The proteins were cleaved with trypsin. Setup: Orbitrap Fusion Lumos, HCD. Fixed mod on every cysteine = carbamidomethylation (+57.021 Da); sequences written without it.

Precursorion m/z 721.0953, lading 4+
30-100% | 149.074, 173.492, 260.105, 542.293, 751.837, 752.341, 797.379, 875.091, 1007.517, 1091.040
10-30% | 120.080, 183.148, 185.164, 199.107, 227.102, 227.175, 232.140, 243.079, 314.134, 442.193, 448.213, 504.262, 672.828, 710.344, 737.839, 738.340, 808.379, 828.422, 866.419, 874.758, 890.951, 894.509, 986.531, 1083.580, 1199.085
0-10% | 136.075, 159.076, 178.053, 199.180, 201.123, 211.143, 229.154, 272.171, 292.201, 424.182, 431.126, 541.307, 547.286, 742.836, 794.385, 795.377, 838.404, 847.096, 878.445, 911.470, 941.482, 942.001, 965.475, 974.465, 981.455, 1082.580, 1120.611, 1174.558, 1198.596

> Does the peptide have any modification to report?
Negative.

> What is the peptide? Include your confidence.
#1 MQPESQPSDTSHLWHIPISYVTDGR [99%]

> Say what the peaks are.
136.075 = Y immonium; 232.140 = y2; 243.079 = b2-NH3; 260.105 = b2; 314.134 = internal PES; 442.193 = internal QPES; 448.213 = y4; 504.262 = y9^2; 547.286 = y5; 710.344 = y6; 797.379 = y7; 874.758 = y23^3; 875.091 = y23^3 iso1; 890.951 = y15^2; 941.482 = y16^2; 1007.517 = y9; 1091.040 = y19^2; 1120.611 = y10; 1198.596 = y21^2

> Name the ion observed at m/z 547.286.
m/z 547.286 is assigned as y5, that is, the last 5 residues (VTDGR), charge 1+.

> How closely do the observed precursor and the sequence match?
+0.7 ppm, based on a calculated m/z of 721.0948.

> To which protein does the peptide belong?
Leucyl-cystinyl aminopeptidase (Lnpep, Q8C129), residues 639 to 663.

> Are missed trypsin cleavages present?
Zero missed sites.